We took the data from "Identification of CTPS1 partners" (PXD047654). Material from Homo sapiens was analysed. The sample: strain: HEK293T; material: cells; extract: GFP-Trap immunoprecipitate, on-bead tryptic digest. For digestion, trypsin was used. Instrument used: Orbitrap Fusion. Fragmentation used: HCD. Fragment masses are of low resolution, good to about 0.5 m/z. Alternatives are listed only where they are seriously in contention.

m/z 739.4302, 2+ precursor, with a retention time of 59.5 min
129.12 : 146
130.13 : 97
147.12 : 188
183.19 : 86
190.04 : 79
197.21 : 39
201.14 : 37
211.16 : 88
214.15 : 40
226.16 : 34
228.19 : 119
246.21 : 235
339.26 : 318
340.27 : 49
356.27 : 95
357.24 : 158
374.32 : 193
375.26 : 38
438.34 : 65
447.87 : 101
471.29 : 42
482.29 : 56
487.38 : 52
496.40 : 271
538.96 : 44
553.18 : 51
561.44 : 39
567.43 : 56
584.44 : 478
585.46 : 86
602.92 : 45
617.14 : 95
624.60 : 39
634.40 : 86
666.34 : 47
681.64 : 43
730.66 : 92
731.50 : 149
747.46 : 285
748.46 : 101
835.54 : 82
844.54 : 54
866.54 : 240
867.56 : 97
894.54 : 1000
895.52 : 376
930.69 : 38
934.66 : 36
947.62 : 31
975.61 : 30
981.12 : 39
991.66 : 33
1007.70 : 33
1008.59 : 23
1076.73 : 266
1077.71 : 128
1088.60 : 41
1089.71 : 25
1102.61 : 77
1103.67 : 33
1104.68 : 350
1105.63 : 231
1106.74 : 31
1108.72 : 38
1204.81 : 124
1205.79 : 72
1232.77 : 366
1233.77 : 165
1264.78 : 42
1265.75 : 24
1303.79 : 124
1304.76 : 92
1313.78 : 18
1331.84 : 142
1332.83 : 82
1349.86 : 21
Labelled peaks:
- 147.12: y1
- 246.21: y2
- 374.32: y3
- 487.38: y4
- 584.44: y5
- 731.50: y6
- 844.54: y7
- 1007.70: y8
- 1108.72: y9
- 1264.78: y11
- 214.15: b2
- 471.29: b5
- 634.40: b6
- 747.46: b7
- 894.54: b8
- 447.87: b8²⁺
- 991.66: b9
- 496.40: b9²⁺
- 1104.68: b10
- 1232.77: b11
- 617.14: b11²⁺
- 1331.84: b12
- 129.12: y1-H2O
- 228.19: y2-H2O
- 356.27: y3-H2O
- 357.24: y3-NH3
- 567.43: y5-NH3
- 197.21: b2-NH3
- 1313.78: b12-H2O
- 866.54: a8
- 1303.79: a12
- 730.66: precursor-H2O²⁺
- 375.26: y3 iso1
- 585.46: y5 iso1
- 748.46: b7 iso1
- 895.52: b8 iso1
- 1008.59: y8 iso1
- 1105.63: b10 iso1
- 1233.77: b11 iso1
- 1265.75: y11 iso1
- 1332.83: b12 iso1
Proposed peptide: GRGVTYLFPIQVK
Reliability: 99%
Monoisotopic mass: 1476.8453 Da
Intensity explained: 72%
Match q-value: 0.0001
Protein: ATP-dependent RNA helicase DDX50 (DDX50, Q9BQ39)
Protein positions: 154-166
Protein's organism: Homo sapiens
Residues the ladder does not order: G1-R2, G3-V4